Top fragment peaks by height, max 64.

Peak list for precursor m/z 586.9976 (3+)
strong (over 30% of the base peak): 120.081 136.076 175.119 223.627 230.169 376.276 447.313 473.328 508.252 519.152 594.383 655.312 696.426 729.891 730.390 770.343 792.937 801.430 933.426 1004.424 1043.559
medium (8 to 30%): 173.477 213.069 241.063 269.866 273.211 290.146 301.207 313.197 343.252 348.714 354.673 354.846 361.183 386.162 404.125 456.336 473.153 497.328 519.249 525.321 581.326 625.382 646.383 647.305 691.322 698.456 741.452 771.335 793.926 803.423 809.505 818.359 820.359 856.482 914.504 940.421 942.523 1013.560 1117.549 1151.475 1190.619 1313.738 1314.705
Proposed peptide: (tmt)-APVQALLEFDRDR (secure, 99%)
Mods: a TMT 6/10/11-plex tag on the N-terminus
Molecular formula: C75[13C]4H128N21[15N]O23
Calculated mass: 1757.9627 Da
Precursor error: +4.7 ppm
Share of listed intensity explained: 35%
Backbone bonds with an ion: 9 of 12
From protein: P-type Ca(2+) transporter (CHLRE_05g242350v5, A0A2K3DSH1)
Protein positions: 495-507
Organism: Chlamydomonas reinhardtii
Peak labels: 120.08: Imm-F; 175.12: y(1); 223.63: y(3)++; 230.17: tag ion; 273.21: a(1); 290.15: y(2); 301.21: b(1); 354.67: y(5)++; 497.33: b(3); 581.33: precursor-NH3+++; 625.38: b(4); 691.32: y(5)-NH3; 696.43: b(5); 729.89: y(12)++; 730.39: y(12)++ M+1; 792.94: b(12)++; 809.51: b(6); 820.36: y(6)-NH3; 933.43: y(7)-NH3; 1117.55: y(9)-NH3; 1313.74: b(10)

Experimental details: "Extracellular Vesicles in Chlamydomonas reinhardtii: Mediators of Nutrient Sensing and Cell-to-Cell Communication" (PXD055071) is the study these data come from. Organism(s): Chlamydomonas reinhardtii. The study examines extracellular vesicles released by the green microalga Chlamydomonas reinhardtii at different growth stages and under nitrogen depletion. EV proteomes were compared across logarithmic growth, nitrogen depletion and plateau (stationary) stage cultures, each in triplicate. The sample: material: extracellular vesicles from culture medium. Cleavage enzyme: trypsin. The measurements used Orbitrap Fusion as the mass spectrometer and HCD for fragmentation.